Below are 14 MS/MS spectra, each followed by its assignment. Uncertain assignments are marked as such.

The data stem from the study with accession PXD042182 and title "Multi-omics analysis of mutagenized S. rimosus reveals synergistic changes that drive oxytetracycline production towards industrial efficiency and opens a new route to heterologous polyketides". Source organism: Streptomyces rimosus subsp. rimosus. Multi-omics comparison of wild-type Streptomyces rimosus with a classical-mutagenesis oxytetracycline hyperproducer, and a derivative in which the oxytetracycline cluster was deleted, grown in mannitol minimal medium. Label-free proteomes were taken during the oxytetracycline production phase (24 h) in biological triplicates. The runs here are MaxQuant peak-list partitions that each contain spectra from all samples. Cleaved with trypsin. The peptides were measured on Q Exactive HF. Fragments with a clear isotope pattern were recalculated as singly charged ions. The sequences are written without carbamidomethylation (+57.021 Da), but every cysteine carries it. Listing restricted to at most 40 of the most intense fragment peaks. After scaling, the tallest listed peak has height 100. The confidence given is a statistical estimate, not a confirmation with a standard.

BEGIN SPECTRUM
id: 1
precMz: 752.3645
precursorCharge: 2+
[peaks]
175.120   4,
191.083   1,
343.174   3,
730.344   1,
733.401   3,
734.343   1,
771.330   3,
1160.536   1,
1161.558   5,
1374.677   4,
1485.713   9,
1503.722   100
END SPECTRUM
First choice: EGRPSEDAILTCR
Probability: 0.90
Labelled peaks: 175.12 y1; 733.40 y6; 1161.56 y10; 1374.68 y12; 343.17 b3; 771.33 b7; 1503.72 parent

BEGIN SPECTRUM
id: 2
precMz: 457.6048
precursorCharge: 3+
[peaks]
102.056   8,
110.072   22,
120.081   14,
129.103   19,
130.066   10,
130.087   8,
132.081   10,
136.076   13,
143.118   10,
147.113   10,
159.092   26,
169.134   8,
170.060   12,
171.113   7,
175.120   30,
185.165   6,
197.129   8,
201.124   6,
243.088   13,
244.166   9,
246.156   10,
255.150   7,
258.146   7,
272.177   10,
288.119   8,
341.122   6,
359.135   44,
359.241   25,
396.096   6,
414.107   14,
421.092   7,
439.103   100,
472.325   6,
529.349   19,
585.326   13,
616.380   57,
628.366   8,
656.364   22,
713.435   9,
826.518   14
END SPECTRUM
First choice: KLDLDAVSGILAR
Probability: 0.99
Labelled peaks: 175.12 y1; 246.16 y2; 359.24 y3; 472.33 y4; 529.35 y5; 616.38 y6; 585.33 b5; 656.36 b6; 628.37 a6; 258.15 int(AVS)

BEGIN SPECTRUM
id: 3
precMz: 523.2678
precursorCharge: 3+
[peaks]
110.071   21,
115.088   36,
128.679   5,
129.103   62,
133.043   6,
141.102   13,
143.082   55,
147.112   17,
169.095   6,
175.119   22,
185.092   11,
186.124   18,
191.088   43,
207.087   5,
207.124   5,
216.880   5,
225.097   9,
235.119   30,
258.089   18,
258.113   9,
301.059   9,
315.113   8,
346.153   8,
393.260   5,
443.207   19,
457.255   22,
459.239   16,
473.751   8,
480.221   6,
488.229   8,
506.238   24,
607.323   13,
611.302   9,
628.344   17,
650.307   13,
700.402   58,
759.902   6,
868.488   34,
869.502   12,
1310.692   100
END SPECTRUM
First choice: AADPCGKPAPGSPSKK
Probability: 0.90
Labelled peaks: 147.11 y1; 700.40 y7; 868.49 y9; 607.32 y12++; 1310.69 y13; 143.08 b2; 258.11 b3; 129.10 y1-H2O; 115.09 a2; 185.09 int(SP); 186.12 int(GK); 258.09 int(PC); 315.11 int(PCG); 346.15 int(CGK); 443.21 int(PCGK); 611.30 int(PCGKPA); 133.04 immonium C(cam)

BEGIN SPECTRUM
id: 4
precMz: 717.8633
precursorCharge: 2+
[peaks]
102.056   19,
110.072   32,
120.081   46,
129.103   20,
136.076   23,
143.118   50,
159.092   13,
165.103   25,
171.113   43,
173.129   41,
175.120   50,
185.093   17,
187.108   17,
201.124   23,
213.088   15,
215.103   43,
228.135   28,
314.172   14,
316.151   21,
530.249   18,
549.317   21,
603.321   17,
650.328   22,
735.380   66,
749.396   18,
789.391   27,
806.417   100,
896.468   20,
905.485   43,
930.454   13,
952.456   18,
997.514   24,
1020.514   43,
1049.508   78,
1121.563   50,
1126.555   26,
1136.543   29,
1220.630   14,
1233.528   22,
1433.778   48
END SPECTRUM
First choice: VDVTDVAGEFGVAR
Probability: 0.99
Labelled peaks: 175.12 y1; 549.32 y5; 735.38 y7; 806.42 y8; 905.49 y9; 1020.51 y10; 1121.56 y11; 1220.63 y12; 215.10 b2; 314.17 b3; 530.25 b5; 789.39 y8-NH3; 187.11 a2; 143.12 int(VA-CO); 171.11 int(VA); 173.13 int(VT-CO); 201.12 int(VT); 228.14 int(VAG); 316.15 int(DVT); 102.06 immonium E; 120.08 immonium F

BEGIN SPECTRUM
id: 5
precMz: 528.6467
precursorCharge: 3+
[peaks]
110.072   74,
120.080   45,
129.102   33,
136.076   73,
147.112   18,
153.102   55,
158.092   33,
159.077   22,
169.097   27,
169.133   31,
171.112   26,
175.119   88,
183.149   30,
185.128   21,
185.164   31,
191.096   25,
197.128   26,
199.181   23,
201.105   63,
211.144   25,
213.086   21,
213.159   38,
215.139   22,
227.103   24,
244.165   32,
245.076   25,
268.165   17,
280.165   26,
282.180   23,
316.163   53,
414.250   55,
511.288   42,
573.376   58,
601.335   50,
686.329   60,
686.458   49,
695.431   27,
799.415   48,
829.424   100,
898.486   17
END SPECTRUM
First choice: GRPYPDLVLTALLR
Probability: 0.90
Labelled peaks: 175.12 y1; 573.38 y5; 686.46 y6; 686.33 b6; 799.42 b7; 898.49 b8; 158.09 y1-NH3; 136.08 immonium Y

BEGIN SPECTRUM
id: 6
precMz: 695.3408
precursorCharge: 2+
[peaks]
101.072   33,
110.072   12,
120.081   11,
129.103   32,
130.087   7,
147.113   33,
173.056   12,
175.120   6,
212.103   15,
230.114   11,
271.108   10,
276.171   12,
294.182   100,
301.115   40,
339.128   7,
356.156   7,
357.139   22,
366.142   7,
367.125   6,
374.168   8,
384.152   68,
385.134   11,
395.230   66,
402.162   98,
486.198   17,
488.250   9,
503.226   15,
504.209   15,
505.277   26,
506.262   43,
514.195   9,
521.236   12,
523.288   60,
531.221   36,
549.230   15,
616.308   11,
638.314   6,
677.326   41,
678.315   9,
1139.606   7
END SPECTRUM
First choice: SANHDLYDVSLR
Probability: 0.60
Labelled peaks: 175.12 y1; 616.31 y10++; 110.07 immonium H

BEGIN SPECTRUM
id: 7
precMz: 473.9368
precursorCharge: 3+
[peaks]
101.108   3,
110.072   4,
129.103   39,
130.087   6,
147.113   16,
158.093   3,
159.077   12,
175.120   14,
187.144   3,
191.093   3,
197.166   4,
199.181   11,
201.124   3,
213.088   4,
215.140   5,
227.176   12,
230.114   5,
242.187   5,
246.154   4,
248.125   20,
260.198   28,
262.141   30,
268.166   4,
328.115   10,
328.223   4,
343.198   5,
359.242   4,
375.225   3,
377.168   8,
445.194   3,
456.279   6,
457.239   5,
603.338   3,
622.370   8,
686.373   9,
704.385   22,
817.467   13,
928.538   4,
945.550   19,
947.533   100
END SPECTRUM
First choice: LTAGTGPVTPAVHAK
Probability: 0.90
Labelled peaks: 147.11 y1; 622.37 y6; 603.34 y13++; 215.14 b2; 343.20 b4; 129.10 y1-H2O; 130.09 y1-NH3; 201.12 y2-NH3; 268.17 b3-H2O; 187.14 a2; 101.11 immonium K; 110.07 immonium H

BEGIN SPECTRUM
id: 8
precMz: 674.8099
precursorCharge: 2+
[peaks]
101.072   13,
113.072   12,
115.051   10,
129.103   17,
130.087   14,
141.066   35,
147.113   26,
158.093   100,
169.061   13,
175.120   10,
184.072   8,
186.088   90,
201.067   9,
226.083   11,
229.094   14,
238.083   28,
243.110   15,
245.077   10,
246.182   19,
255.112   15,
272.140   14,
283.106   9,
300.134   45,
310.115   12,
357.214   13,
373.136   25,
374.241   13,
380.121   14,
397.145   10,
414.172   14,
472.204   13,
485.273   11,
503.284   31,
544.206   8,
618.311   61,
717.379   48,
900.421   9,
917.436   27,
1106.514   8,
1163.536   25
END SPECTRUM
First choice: TGQEDVAWTEGR
Probability: 0.60
Labelled peaks: 175.12 y1; 158.09 y1-NH3; 141.07 b2-H2O; 101.07 immonium Q

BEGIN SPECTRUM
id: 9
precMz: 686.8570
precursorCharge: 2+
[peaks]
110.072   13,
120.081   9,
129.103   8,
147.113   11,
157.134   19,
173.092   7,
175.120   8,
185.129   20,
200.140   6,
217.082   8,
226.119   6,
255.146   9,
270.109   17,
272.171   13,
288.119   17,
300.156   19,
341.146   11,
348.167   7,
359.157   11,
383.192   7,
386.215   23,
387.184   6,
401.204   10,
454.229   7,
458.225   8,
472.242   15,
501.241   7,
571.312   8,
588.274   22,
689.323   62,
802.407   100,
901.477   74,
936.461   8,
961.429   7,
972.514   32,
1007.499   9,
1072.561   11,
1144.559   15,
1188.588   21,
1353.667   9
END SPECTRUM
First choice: LADTAVLTSDNPR
Probability: 0.99
Labelled peaks: 175.12 y1; 272.17 y2; 386.22 y3; 501.24 y4; 588.27 y5; 689.32 y6; 802.41 y7; 901.48 y8; 972.51 y9; 1188.59 y11; 185.13 b2; 300.16 b3; 401.20 b4; 472.24 b5; 571.31 b6; 255.15 y2-NH3; 383.19 b4-H2O; 454.23 b5-H2O; 157.13 a2; 173.09 int(TA); 217.08 int(DT); 270.11 int(ADT-H2O); 288.12 int(ADT); 359.16 int(ADTA)

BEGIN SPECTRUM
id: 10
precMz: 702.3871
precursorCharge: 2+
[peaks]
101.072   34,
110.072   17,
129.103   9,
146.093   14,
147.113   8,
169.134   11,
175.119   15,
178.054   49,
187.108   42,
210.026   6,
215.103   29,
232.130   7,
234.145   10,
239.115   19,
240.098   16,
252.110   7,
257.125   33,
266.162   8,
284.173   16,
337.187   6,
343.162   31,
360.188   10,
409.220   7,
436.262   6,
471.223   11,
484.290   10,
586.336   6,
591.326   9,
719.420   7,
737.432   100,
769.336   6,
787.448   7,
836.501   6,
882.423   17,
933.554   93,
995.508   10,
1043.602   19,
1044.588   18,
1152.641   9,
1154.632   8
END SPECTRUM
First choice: DVQQPVPGVTVHK
Probability: 0.99
Labelled peaks: 147.11 y1; 284.17 y2; 484.29 y4; 737.43 y7; 836.50 y8; 933.55 y9; 215.10 b2; 343.16 b3; 471.22 b4; 129.10 y1-H2O; 266.16 y2-H2O; 719.42 y7-H2O; 1043.60 y10-H2O; 1044.59 y10-NH3; 586.34 y11-H2O++; 187.11 a2; 257.13 int(QQ); 591.33 int(PGVTVH); 101.07 immonium Q; 110.07 immonium H

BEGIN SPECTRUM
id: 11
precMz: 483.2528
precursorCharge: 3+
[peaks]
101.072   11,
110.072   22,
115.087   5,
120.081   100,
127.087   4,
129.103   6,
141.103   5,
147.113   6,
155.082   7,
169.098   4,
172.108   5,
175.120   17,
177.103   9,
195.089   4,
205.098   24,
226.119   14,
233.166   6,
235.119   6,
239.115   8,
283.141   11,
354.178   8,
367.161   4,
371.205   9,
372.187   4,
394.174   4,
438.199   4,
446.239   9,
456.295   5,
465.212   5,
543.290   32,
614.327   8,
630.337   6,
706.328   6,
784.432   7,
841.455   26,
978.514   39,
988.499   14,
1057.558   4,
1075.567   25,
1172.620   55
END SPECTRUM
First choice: FGAPPHGGIAPGVDR
Probability: 0.99
Labelled peaks: 175.12 y1; 446.24 y4; 543.29 y5; 614.33 y6; 784.43 y8; 841.46 y9; 978.51 y10; 1075.57 y11; 1172.62 y12; 205.10 b2; 371.21 y3-H2O; 372.19 y3-NH3; 1057.56 y11-H2O; 177.10 a2; 127.09 int(PG-CO); 141.10 int(AP-CO); 155.08 int(PG); 169.10 int(AP); 195.09 int(HG); 226.12 int(GAP); 235.12 int(PH); 110.07 immonium H; 120.08 immonium F

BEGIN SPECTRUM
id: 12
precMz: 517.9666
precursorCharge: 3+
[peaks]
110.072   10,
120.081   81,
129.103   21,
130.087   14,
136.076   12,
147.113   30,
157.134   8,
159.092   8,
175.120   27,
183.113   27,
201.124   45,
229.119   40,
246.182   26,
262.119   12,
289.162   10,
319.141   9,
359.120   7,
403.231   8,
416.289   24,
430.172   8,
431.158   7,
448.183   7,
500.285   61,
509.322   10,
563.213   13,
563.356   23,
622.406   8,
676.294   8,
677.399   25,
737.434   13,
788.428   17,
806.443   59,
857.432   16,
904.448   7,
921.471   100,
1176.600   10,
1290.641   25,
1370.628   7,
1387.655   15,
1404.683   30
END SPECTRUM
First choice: GVRPVIDTTLPLDR
Probability: 0.90
Labelled peaks: 175.12 y1; 403.23 y3; 500.29 y4; 509.32 b5; 622.41 b6; 737.43 b7; 129.10 a2

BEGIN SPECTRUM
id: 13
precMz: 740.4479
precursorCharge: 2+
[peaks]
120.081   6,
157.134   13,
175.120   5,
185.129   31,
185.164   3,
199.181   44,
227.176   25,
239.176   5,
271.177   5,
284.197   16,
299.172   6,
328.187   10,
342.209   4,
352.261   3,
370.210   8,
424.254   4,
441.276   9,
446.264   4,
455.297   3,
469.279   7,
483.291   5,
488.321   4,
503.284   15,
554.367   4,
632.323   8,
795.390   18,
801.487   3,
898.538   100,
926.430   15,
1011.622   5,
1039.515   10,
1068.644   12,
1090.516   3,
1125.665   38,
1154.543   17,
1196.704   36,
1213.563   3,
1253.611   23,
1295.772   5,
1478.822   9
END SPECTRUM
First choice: ALVAGGLPAIEVTLR
Probability: 0.99
Labelled peaks: 175.12 y1; 488.32 y4; 801.49 y7; 898.54 y8; 1011.62 y9; 1068.64 y10; 1125.67 y11; 1196.70 y12; 1295.77 y13; 185.13 b2; 284.20 b3; 469.28 b6; 271.18 y2-NH3; 157.13 a2; 299.17 int(AGGL)

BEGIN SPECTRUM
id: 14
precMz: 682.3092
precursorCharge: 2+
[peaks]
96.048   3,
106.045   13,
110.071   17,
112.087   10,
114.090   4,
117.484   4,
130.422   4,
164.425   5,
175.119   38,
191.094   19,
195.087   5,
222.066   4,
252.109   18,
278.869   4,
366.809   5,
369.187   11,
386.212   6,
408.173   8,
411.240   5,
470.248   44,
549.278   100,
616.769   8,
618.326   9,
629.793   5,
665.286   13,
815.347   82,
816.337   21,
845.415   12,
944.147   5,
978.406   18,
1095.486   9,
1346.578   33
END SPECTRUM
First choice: GGHYREDYPNR
Probability: 0.90
Labelled peaks: 175.12 y1; 386.21 y3; 549.28 y4; 252.11 b3; 815.35 b7; 408.17 b7++; 978.41 b8; 369.19 y3-NH3; 1095.49 y8-NH3; 616.77 y9-NH3++; 195.09 int(GH); 110.07 immonium H; 112.09 immonium R-NH3